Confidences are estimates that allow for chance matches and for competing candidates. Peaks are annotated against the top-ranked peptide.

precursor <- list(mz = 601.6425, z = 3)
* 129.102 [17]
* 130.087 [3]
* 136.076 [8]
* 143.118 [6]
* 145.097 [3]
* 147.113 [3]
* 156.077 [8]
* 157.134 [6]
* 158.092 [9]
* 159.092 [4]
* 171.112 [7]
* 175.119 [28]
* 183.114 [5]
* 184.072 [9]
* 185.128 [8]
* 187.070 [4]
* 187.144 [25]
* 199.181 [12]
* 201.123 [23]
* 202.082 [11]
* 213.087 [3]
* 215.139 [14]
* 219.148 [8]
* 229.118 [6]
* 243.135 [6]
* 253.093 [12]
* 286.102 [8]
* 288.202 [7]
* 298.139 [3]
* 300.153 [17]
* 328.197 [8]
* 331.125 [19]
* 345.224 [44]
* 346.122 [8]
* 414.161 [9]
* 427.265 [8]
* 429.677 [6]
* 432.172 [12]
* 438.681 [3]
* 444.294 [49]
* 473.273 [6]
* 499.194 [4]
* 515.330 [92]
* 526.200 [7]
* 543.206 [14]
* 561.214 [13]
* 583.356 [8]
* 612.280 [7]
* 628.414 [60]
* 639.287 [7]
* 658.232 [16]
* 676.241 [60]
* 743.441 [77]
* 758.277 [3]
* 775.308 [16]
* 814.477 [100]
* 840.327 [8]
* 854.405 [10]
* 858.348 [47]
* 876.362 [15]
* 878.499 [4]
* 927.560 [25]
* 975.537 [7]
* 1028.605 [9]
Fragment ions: {"175.119": "y1 +R", "288.202": "y2 +L", "345.224": "y3 +G", "444.294": "y4 +V", "515.330": "y5 +A", "628.414": "y6 +I", "743.441": "y7 +D", "814.477": "y8 +A", "927.560": "y9 +I", "1028.605": "y10 +T", "202.082": "b2 +(+57.02)-SG", "331.125": "b3 +E", "432.172": "b4 +T", "561.214": "b5 +E", "676.241": "b6 +D", "775.308": "b7 +V", "876.362": "b8 +T", "158.092": "y1-NH3", "328.197": "y3-NH3", "427.265": "y4-NH3", "184.072": "b2-H2O", "414.161": "b4-H2O", "543.206": "b5-H2O", "658.232": "b6-H2O", "858.348": "b8-H2O", "143.118": "int AV-CO", "157.134": "int IA-CO", "171.112": "int AV", "183.114": "int VT-H2O", "185.128": "int IA", "187.070": "int GE", "187.144": "int TI-CO", "201.123": "int VT", "215.139": "int TI", "229.118": "int DI", "300.153": "int IAD", "346.122": "int TED"}
Best match: (+57.02)-SGETEDVTIADIAVGLR, 75% / anything else, 25%

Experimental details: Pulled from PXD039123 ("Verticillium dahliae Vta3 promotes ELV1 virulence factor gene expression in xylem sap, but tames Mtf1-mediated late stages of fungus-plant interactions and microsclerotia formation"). Organism(s): Verticillium dahliae JR2. Recorded for this sample: strain: JR2; material: mycelium; medium: potato dextrose medium; time: 5 days growth; extract: GFP-Trap pull-down eluate. Protease: trypsin. The instrument in this experiment was Q Exactive HF. Note that fragments of known charge are reported as if singly charged.